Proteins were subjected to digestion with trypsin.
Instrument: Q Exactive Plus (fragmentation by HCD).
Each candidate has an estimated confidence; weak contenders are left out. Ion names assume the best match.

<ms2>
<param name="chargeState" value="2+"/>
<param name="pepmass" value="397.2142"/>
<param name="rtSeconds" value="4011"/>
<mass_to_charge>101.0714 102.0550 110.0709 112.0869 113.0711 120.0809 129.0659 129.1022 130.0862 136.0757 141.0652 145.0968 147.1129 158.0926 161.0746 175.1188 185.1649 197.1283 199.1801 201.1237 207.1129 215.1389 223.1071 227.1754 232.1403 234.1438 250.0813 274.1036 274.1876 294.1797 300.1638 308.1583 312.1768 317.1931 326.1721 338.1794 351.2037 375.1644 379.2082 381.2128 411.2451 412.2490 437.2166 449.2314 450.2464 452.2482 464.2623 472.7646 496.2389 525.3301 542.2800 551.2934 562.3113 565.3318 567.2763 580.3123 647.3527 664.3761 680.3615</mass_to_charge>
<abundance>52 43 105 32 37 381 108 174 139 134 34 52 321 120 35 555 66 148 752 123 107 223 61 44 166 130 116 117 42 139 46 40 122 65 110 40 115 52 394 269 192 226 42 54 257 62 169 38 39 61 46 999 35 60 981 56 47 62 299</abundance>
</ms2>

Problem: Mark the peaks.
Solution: 175.1188 -> y1 +R; 232.1403 -> y2 +G; 379.2082 -> y3 +F; 450.2464 -> y4 +A; 551.2934 -> y5 +T; 664.3761 -> y6 +L; 158.0926 -> y1-NH3; 647.3527 -> y6-NH3; 326.1721 -> b3-H2O; 102.0550 -> a1; 215.1389 -> a2; 112.0869 -> immonium R-NH3; 120.0809 -> immonium F

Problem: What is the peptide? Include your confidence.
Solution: ELTAFGR - 99%